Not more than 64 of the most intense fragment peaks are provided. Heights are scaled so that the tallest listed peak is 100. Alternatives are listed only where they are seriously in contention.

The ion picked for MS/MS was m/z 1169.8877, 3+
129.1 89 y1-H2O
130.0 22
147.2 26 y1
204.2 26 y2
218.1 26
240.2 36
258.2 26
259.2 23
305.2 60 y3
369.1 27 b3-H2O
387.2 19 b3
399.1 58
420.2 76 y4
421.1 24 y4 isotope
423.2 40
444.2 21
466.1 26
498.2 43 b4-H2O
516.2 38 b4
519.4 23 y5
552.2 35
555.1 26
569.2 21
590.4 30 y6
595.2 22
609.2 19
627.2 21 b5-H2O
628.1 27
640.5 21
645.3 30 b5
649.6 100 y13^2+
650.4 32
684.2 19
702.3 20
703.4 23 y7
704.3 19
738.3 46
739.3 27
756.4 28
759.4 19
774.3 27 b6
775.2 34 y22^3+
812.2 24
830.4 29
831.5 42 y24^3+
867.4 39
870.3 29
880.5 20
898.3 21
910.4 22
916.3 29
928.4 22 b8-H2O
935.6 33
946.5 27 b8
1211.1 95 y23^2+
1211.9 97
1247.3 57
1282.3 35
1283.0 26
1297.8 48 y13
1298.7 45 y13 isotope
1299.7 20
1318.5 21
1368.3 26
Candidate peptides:
  EEKEEETAAAPPVEEGEEQKPPAAEELAVDTGK, 99%
PTMs: none; Elemental formula: C148H235N37O61; Monoisotopic mass: 3506.6424 Da; Mass error: -0.3 ppm; Explained intensity: 46%; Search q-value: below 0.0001; Measured neutral mass: 3506.641 Da; Order taken from the database: E1-K3, T7-A8, P12-K20, P21-E26

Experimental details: Digested with trypsin. The data were collected using HCD fragmentation. Fragment masses are of low resolution, good to about 0.5 m/z.